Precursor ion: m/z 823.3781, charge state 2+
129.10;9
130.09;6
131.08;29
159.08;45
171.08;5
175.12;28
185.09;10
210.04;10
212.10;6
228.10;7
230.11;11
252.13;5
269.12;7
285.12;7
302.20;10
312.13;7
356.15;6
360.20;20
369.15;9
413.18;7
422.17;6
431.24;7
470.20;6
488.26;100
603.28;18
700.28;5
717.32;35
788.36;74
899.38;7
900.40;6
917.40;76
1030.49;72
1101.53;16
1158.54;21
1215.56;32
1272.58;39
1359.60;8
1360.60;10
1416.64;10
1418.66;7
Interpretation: SAAGSGGGALEANDGAGGAR
Assignment confidence: almost certain
Next best: none
Formula: C63H104N24O28
Error: -2.2 ppm
Matched intensity: 83%
Bonds covered: 15 of 19
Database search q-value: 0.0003
Source protein: Lissencephaly-1 homolog (PHATRDRAFT_17300, B7FNU7)
Neutral mass: 1644.742 Da
Residues whose order the peaks leave open: S1-A2, G4-S5, G17-A19
Labelled peaks:
129.10;9 "?"
130.09;6 "?"
131.08;29 "a(2)"
159.08;45 "b(2)"
171.08;5 "?"
175.12;28 "y(1)"
185.09;10 "?"
210.04;10 "?"
212.10;6 "b(3)-H2O"
228.10;7 "?"
230.11;11 "b(3)"
252.13;5 "?"
269.12;7 "b(4)-H2O"
285.12;7 "?"
302.20;10 "?"
312.13;7 "?"
356.15;6 "b(5)-H2O"
360.20;20 "y(4)"
369.15;9 "?"
413.18;7 "b(6)-H2O"
422.17;6 "?"
431.24;7 "y(5)"
470.20;6 "b(7)-H2O"
488.26;100 "y(6)"
603.28;18 "y(7)"
700.28;5 "?"
717.32;35 "y(8)"
788.36;74 "y(9)"
899.38;7 "?"
900.40;6 "?"
917.40;76 "y(10)"
1030.49;72 "y(11)"
1101.53;16 "y(12)"
1158.54;21 "y(13)"
1215.56;32 "y(14)"
1272.58;39 "y(15)"
1359.60;8 "?"
1360.60;10 "?"
1416.64;10 "y(17)"
1418.66;7 "?"

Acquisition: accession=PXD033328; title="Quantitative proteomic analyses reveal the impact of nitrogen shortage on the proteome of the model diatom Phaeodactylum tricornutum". Origin (species): Phaeodactylum tricornutum. Protein cleavage by trypsin. Measured on Q Exactive HF (HCD).